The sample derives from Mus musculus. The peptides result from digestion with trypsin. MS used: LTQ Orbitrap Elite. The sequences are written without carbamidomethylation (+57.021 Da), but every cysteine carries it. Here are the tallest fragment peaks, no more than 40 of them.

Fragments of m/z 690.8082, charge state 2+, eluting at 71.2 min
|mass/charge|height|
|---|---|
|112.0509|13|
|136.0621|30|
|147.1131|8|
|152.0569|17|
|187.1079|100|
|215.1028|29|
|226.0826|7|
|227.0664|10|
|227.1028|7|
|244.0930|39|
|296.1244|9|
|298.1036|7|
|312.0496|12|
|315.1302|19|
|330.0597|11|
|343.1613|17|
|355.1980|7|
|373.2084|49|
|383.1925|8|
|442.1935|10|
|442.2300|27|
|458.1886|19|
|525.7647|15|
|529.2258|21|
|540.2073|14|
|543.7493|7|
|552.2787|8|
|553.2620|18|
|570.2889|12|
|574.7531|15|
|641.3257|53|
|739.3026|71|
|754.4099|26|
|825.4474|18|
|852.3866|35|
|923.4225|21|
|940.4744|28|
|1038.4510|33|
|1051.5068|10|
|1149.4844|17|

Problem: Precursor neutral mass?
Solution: 1379.602 Da, calculated as (m/z − 1.00728) × 2.

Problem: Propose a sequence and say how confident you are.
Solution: DVQDAIAQS[+79.9663]PEK
Confidence: high

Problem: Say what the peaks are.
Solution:
m/z 147.1131: y1
m/z 187.1079: a2
m/z 215.1028: b2
m/z 227.1028: int PE
m/z 244.0930: int QD
m/z 315.1302: int QDA
m/z 343.1613: b3
m/z 355.1980: y3-H2O
m/z 373.2084: y3
m/z 442.2300: y4-H3PO4
m/z 458.1886: b4
m/z 529.2258: b5
m/z 540.2073: y4
m/z 570.2889: y5-H3PO4
m/z 574.7531: y10-H2O++
m/z 641.3257: y6-H3PO4
m/z 739.3026: y6
m/z 754.4099: y7-H3PO4
m/z 825.4474: y8-H3PO4
m/z 852.3866: y7
m/z 923.4225: y8
m/z 940.4744: y9-H3PO4
m/z 1038.4510: y9
m/z 1149.4844: y10-NH3

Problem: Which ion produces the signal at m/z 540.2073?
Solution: The ion y4 gives the peak at m/z 540.2073; it corresponds to the last 4 residues (SPEK), charge 1+.

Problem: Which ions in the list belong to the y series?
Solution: y1, y3, y4, y6, y7, y8 and y9.

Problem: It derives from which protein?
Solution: SAFB-like transcription modulator (Sltm, Q8CH25), residues 281 to 292.